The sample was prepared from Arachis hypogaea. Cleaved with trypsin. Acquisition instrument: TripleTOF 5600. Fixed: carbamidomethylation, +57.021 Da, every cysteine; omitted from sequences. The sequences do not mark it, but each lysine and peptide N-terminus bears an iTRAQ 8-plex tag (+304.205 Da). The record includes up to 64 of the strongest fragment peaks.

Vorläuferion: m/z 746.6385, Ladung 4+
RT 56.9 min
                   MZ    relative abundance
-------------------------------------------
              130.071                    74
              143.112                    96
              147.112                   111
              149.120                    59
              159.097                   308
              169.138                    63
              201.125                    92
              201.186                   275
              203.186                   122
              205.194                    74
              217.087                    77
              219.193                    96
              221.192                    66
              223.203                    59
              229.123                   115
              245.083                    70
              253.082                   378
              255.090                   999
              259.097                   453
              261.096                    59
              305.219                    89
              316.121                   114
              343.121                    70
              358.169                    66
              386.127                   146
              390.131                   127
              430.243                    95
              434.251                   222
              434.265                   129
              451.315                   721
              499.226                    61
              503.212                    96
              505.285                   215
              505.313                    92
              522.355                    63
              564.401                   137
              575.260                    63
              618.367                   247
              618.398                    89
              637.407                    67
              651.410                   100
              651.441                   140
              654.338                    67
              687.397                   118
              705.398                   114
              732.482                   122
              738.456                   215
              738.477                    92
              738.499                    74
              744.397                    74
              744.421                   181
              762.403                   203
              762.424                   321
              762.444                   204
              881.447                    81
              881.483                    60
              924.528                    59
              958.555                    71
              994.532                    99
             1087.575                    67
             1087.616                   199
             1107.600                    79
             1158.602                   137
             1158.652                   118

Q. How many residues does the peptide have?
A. A total of 23 residues.

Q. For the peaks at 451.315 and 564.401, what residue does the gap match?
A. The interval measures 113.086 and matches leucine or isoleucine (L/I), residue mass 113.084.

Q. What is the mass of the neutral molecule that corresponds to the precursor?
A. Result 2982.525 Da; calc: (m/z − 1.00728) × 4.

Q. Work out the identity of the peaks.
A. 451.315: y1, 564.401: y2, 651.441: y3, 738.456: y4, 924.528: y5, 434.251: b1, 505.285: b2, 618.367: b3, 705.398: b4, 762.424: b5, 958.555: b7, 1087.575: b8, 1158.652: b9, 687.397: b4-H2O, 744.421: b5-H2O

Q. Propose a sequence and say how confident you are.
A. EALSGPVEALLDEASGDTWSSIK, probability 99%

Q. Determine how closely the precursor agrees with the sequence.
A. The theoretical m/z is 746.6485, which gives an error of -13.3 ppm.

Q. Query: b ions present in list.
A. b1, b2, b3, b4, b5, b7, b8 and b9.